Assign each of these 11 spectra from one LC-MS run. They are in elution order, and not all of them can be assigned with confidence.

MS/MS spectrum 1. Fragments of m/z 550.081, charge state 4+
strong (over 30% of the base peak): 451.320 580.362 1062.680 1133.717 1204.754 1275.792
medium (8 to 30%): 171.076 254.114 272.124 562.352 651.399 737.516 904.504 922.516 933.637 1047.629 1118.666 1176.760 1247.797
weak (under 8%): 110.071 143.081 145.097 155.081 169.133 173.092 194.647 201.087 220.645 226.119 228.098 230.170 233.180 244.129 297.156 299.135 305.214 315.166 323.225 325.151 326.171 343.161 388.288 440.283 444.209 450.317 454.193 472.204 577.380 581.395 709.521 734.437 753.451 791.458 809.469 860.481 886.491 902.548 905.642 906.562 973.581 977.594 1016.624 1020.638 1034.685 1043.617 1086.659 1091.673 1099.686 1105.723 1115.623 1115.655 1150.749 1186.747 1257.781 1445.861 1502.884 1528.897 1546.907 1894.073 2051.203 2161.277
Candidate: (tmtpro)-K(tmtpro)PVEAAAP(ox)GTAEK(tmtpro)
Match confidence: 75%
Precursor neutral mass: 2196.295 Da
Labelled peaks:
int AA	143.081
int TA-CO	145.097
int TA-H2O	155.081
int P(ox)G	171.076
int TA	173.092
int EA	201.087
int EAA-H2O	254.114
int EAA	272.124
tag ion	305.214
int PVE	326.171
int EAAA	343.161
y1	451.320
int P(ox)GTAE	472.204
y2-H2O	562.352
y2	580.362
y3	651.399
a1	709.521
y4-H2O	734.437
b1	737.516
y5-H2O	791.458
y5	809.469
y6-H2O	904.504
a3	905.642
y6	922.516
b3	933.637
a4	1034.685
b4	1062.680
a5	1105.723
b5	1133.717
a6	1176.760
b6-H2O	1186.747
b6	1204.754
a7	1247.797
b7-H2O	1257.781
b7	1275.792
b9	1445.861
b10-H2O	1528.897
b10	1546.907

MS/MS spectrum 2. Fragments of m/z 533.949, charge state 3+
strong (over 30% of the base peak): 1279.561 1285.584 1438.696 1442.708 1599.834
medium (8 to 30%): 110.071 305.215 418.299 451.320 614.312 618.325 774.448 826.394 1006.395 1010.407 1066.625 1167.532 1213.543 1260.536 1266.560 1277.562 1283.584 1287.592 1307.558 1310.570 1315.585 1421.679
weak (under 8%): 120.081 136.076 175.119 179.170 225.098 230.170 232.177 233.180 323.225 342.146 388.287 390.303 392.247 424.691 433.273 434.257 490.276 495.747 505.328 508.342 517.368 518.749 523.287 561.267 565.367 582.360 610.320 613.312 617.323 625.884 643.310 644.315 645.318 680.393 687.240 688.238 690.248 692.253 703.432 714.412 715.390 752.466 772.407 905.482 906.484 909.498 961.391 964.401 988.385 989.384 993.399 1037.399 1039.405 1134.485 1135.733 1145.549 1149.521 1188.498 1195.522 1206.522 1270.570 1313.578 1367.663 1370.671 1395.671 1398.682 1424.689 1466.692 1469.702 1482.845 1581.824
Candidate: (tmtpro)-SMSTDGLMK(tmtpro) + a sodium ion in place of a proton (+21.982 Da) (site open)
Match confidence: 40%
Precursor neutral mass: 1598.825 Da
Labelled peaks:
tag ion	305.215
b1	392.247
y1	451.320
b2	523.287
y2	582.360
b3	610.320
y4	752.466
b8	1149.521
precursor	1599.834

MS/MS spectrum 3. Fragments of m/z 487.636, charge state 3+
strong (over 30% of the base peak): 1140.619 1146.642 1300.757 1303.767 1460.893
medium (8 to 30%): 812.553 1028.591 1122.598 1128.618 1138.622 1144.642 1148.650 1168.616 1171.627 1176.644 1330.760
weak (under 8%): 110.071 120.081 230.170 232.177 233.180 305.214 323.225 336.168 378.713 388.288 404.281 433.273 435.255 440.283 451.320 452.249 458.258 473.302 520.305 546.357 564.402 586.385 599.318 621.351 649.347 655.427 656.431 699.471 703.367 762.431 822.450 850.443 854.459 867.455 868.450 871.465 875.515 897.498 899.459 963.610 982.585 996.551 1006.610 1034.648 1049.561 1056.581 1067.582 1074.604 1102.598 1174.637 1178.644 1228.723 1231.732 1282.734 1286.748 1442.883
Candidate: unassigned
Precursor neutral mass: 1459.886 Da

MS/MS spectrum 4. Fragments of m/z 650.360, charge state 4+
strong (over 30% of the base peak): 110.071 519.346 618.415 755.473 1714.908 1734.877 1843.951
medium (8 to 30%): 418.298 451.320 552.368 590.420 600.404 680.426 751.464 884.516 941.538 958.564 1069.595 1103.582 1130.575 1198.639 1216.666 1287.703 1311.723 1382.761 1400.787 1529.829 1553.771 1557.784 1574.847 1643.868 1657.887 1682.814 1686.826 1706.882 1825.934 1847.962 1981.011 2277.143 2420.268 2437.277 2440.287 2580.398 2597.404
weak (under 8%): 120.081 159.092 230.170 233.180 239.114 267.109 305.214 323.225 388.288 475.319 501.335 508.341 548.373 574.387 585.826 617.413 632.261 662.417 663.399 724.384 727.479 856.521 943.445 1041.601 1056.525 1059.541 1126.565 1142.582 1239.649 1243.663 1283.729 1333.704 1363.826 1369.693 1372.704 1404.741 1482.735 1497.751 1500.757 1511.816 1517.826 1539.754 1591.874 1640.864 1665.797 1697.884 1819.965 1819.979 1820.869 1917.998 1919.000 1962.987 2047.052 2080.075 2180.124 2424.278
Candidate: unidentified
Precursor neutral mass: 2597.411 Da

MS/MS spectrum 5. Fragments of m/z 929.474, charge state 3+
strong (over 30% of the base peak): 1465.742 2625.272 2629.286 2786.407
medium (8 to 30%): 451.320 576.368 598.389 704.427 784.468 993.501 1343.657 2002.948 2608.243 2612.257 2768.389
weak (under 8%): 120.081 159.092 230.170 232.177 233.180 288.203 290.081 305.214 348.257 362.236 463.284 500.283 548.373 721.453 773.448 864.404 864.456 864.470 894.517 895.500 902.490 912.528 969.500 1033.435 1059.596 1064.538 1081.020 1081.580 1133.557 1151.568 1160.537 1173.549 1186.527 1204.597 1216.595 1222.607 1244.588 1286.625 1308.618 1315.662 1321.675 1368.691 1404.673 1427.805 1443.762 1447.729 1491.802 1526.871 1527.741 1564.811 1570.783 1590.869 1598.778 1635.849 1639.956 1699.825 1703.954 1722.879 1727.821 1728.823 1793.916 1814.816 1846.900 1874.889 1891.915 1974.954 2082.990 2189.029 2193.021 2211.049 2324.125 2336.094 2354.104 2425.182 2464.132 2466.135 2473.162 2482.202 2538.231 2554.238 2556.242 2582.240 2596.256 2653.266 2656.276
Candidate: no peptide assigned
Precursor neutral mass: 2785.400 Da

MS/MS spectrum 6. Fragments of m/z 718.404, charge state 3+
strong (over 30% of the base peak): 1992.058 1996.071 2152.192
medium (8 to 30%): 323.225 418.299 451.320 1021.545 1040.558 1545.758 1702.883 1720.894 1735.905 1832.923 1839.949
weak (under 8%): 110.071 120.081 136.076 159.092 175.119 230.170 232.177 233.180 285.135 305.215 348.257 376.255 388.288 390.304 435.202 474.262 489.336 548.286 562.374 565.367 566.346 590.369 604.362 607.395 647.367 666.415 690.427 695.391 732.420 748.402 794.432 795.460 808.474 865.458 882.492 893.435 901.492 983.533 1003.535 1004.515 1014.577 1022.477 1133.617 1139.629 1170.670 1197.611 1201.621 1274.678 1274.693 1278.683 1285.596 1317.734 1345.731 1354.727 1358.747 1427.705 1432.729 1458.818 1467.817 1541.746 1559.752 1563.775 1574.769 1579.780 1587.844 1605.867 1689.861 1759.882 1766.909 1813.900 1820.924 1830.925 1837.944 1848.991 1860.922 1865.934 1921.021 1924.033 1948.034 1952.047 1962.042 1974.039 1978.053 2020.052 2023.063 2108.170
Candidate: no confident match
Precursor neutral mass: 2152.190 Da

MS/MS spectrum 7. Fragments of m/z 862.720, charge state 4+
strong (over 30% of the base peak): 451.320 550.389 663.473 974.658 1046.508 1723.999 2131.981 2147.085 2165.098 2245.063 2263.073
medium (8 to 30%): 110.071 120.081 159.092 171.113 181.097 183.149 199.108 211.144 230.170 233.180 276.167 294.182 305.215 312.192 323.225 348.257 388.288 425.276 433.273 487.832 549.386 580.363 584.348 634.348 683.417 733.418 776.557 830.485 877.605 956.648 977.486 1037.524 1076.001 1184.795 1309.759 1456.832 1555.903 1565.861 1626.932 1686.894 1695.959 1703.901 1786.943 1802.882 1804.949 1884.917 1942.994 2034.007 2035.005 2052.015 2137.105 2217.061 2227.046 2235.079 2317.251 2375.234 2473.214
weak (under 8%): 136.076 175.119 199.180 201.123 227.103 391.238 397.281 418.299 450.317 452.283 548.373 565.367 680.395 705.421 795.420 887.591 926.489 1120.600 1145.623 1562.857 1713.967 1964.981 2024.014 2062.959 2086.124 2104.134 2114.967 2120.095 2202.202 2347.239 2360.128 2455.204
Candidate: (tmtpro)-QSNVEDS(ph)PEK(tmtpro)TC(cam)SIPIPTIIVK(tmtpro)
Match confidence: 95%
Precursor neutral mass: 3446.851 Da
Order taken from the database: S2-N3, E5-D6, S7-K10, T11-S13, P15-I16
Labelled peaks:
int IPT-H2O	294.182
tag ion	305.215
int IPT	312.192
int IPTI	425.276
b1	433.273
y1	451.320
y6(2+)	487.832
y2	550.389
b3	634.348
y3	663.473
a4	705.421
b4	733.418
y4	776.557
y5	877.605
y6-H2O	956.648
y6	974.658
b6	977.486
b7-H3PO4	1046.508
b13(2+)	1076.001
y8	1184.795
b10	1802.882

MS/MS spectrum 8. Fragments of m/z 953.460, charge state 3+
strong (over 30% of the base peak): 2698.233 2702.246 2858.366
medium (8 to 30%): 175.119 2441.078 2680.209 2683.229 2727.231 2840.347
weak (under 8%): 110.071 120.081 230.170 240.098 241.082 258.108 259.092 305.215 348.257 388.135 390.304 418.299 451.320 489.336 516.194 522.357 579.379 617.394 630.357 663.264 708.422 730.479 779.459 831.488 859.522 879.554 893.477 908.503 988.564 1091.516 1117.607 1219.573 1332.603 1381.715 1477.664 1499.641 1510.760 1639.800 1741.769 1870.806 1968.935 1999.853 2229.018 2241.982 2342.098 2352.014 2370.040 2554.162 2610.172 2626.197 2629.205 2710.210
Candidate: (tmtpro)-IAQLEEELEEEQSNMELLNDR, carrying a sodium ion in place of a proton (+21.982 Da) at an undetermined site
Match confidence: 90%
From protein: Myosin-10 (Myh10, Q9JLT0)
Taxon: Rattus norvegicus
Precursor neutral mass: 2857.358 Da
Labelled peaks:
y1	175.119
tag ion	305.215
a1	390.304
b1	418.299
b2	489.336
b3	617.394
y5	630.357
b4	730.479
b5	859.522
b6	988.564
y9	1091.516
b7	1117.607
y10	1219.573
b9	1381.715
y12	1477.664
b10	1510.760
b11	1639.800
y14	1741.769
y15	1870.806
b14	1968.935
y16	1999.853
b16	2229.018
y18	2241.982
b17	2342.098
y19-H2O	2352.014
y19	2370.040
y20	2441.078
precursor	2858.366

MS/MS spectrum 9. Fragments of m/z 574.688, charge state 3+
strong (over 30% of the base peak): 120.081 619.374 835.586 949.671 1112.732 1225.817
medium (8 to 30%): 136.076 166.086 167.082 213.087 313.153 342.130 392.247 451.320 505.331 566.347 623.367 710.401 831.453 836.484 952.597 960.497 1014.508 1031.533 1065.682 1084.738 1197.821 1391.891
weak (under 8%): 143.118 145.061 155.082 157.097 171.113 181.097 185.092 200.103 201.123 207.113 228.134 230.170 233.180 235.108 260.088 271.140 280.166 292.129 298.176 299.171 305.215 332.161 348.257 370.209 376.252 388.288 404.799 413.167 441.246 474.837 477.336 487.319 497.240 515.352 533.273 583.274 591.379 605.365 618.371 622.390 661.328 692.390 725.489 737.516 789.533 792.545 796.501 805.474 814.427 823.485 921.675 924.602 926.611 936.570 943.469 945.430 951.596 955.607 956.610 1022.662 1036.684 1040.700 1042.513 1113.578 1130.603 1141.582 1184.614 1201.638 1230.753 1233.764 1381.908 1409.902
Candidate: (tmtpro)-K(tmtpro)VLYLPSFF
Match confidence: 98%
From protein: Mitochondrial carrier homolog 1 (Mtch1, B0BN30)
Taxon: Rattus norvegicus
Precursor neutral mass: 1721.042 Da
Order taken from the database: V2-L3, P6-S7
Labelled peaks:
immonium F	120.081
immonium Y	136.076
int PS-CO	157.097
y1	166.086
int PS-H2O	167.082
int PS	185.092
int SF-CO	207.113
int SF	235.108
int LPS-H2O	280.166
int LPS	298.176
tag ion	305.215
y2	313.153
int PSF	332.161
y4	497.240
b1	737.516
a3	921.675
b3	949.671
a4	1084.738
b4	1112.732
a5	1197.821
b5	1225.817
a7	1381.908
b7-H2O	1391.891
b7	1409.902

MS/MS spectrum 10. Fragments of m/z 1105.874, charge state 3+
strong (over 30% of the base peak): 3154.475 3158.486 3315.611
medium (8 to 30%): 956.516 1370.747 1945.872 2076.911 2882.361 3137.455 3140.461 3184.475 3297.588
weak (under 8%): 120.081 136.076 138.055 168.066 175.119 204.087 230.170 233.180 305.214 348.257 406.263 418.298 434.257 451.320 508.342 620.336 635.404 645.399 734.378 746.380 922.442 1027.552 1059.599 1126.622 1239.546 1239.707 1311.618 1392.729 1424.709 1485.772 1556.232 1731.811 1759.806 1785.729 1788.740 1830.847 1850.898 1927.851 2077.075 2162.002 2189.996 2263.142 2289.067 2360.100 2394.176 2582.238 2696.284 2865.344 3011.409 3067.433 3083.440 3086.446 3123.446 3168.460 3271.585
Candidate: unassigned
Precursor neutral mass: 3314.600 Da

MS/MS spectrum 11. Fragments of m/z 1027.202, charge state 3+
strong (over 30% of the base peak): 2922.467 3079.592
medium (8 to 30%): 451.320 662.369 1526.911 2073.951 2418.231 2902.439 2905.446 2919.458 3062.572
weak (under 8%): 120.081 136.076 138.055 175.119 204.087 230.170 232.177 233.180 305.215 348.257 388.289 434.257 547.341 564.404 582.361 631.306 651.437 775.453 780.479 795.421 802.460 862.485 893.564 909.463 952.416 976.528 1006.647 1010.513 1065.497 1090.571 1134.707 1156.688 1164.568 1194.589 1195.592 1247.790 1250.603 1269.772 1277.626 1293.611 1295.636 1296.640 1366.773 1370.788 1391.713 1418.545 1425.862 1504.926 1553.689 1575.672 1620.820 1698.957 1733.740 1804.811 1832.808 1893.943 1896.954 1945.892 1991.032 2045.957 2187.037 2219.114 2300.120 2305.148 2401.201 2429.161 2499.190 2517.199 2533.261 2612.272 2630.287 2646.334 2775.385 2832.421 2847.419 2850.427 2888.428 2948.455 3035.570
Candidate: (tmtpro)-ELDLSNNC(cam)MGDTGVLQLLESLK(tmtpro) + a sodium ion in place of a proton (+21.982 Da) (site open)
Match confidence: 90%
From protein: Ribonuclease inhibitor (Rnh1, A6HXQ3)
Taxon: Rattus norvegicus
Precursor neutral mass: 3078.584 Da
Labelled peaks:
tag ion	305.215
b1	434.257
y1	451.320
b2	547.341
y2	564.404
y3	651.437
b3	662.369
b4	775.453
y4	780.479
b5	862.485
y5	893.564
b6	976.528
y6	1006.647
b7	1090.571
y7	1134.707
y8	1247.790
b8	1250.603
y11	1504.926
b11	1575.672
y13	1698.957
b13	1733.740
a14	1804.811
b14	1832.808
b15	1945.892
a16	2045.957
b16	2073.951
b17	2187.037
b18	2300.120
y18	2305.148
y19-NH3	2401.201
y19	2418.231
b19	2429.161
b20-NH3	2499.190
y20	2533.261
b21-NH3	2612.272
y21	2646.334
precursor	3079.592

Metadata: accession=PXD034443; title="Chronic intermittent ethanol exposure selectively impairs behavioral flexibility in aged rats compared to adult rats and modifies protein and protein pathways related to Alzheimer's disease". Sample from Rattus norvegicus. Experimental condition: material: hippocampus; time: aged (70 weeks old at start); tmt mix: ethanol gavage and water gavage rats; fraction: 6. The proteins had been digested by trypsin. Analysis was carried out on Q Exactive HF.